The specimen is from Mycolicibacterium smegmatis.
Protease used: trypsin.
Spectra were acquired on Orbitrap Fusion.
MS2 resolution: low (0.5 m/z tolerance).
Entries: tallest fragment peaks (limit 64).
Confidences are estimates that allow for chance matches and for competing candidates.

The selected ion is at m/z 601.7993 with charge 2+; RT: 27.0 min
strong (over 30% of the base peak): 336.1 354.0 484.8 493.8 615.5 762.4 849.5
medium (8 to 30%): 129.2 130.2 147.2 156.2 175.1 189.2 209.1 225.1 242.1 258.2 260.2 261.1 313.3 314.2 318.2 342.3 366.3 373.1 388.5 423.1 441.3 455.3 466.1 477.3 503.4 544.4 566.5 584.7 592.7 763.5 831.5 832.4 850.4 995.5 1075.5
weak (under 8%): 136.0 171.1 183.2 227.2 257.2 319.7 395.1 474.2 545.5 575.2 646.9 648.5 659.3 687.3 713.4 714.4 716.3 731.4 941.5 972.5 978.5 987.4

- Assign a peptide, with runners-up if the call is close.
  1) SEHSFAGVGGVR - 99%

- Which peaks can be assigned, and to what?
  175.1 y1, 388.5 y4, 544.4 y6, 615.5 y7, 762.4 y8, 849.5 y9, 493.8 y10 2+, 354.0 b3, 441.3 b4, 659.3 b6, 716.3 b7, 257.2 y2-NH3, 313.3 y3-H2O, 314.2 y3-NH3, 831.5 y9-H2O, 832.4 y9-NH3, 484.8 y10-H2O 2+, 336.1 b3-H2O, 423.1 b4-H2O, 189.2 a2, 592.7 p-H2O 2+, 763.5 y8 isotope, 850.4 y9 isotope

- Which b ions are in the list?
  b3, b4, b6 and b7.

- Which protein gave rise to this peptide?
  Monoacylglycerol lipase (MSMEG_0220, A0QNZ7), residues 7 to 18.

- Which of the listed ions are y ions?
  y1, y4, y6, y7, y8, y9 and y10.